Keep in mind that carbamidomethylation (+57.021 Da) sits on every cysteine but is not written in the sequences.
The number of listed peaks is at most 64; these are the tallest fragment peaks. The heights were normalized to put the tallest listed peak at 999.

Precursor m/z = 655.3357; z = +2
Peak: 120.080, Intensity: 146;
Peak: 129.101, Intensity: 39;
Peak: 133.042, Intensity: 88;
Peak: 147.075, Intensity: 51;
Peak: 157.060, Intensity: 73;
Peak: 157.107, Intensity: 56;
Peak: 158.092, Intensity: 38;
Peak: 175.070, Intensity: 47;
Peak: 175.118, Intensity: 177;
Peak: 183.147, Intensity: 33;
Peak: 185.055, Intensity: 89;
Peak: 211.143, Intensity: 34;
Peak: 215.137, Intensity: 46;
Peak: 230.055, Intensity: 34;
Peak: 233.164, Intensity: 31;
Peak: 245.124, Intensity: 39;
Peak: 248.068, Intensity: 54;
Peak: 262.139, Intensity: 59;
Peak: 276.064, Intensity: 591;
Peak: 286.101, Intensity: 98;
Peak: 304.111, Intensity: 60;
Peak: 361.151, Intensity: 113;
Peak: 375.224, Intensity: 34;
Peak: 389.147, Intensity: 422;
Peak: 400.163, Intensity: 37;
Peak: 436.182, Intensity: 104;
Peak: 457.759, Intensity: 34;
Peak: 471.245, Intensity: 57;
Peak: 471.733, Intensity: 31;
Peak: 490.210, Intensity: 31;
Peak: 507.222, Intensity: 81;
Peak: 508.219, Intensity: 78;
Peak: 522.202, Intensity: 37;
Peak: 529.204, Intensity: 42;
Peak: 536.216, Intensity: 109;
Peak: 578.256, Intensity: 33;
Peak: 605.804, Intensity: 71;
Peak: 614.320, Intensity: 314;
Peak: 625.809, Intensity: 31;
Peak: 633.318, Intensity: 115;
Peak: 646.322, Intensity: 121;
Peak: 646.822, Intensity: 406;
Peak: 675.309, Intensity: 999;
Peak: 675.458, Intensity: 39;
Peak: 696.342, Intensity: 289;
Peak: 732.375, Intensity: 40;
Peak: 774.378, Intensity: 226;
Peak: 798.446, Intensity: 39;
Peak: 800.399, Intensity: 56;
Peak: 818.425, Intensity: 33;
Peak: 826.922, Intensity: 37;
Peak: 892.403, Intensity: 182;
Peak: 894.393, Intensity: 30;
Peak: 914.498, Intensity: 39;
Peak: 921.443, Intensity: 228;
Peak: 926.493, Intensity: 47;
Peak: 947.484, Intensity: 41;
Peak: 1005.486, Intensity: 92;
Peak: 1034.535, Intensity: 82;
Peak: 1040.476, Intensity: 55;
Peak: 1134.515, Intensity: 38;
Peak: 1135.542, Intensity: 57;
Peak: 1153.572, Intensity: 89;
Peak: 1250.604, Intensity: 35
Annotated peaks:
175.118: y1 +R
696.342: y5
1040.476: y9
1153.572: y10 +L
614.320: b6
800.399: b7 +W
947.484: b8 +F
1135.542: b10 +TS
157.107: y1-H2O
158.092: y1-NH3
245.124: y2-NH3
646.322: parent-H2O^2
646.822: parent-NH3^2
120.080: imm(F)
Candidate sequences: {"RLATGDWFTSR": 0.99}
Bond coverage: 6 of 10
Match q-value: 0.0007
Organism: Caenorhabditis elegans
Order not fixed by the main ion series: A3-D6, T9-S10

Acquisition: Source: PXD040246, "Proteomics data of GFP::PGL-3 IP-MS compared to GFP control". The biological source of the sample is Caenorhabditis elegans. Experimental condition: material: embryos; treatment: heat stress (26 °C); extract: GFP-Trap immunoprecipitation. Enzyme used for proteolysis: trypsin. The peptide ions were fragmented by HCD; the mass spectrometer was Orbitrap Exploris 480.